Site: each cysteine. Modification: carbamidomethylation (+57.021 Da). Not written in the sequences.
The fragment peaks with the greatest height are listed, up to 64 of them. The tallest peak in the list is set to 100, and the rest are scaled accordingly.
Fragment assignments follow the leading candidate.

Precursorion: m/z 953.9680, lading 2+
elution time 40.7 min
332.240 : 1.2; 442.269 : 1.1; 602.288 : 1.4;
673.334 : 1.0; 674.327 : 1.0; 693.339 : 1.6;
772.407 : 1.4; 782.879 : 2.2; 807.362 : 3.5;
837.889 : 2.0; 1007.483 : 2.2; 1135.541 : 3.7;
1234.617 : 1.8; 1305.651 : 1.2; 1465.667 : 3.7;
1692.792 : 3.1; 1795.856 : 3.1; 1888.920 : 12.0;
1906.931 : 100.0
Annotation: 1906.931 [precursor+], 1465.667 [y13+], 1135.541 [y10+], 807.362 [y7+], 1692.792 [y15+], 782.879 [y14++], 1007.483 [y9+], 837.889 [y15-H2O++], 1234.617 [y11+], 772.407 [b7+], 602.288 [b5+], 1305.651 [y12+], 442.269 [b4+], 673.334 [b6+], 674.327 [y6-H2O+]
Best hit: LTQVCAVQSLDHASYSK 0.99
PTMs: only the fixed ones | Formula: C81H131N23O28S | Precursor mass error: -2.1 ppm | Explained intensity: 88% | Neutral mass: 1905.921 Da | Residues whose order the peaks leave open: L1-T2, S9-L10, D11-K17

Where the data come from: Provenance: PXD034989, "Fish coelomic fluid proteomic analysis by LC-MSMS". Proteins were subjected to digestion with trypsin. Instrument used: timsTOF Pro.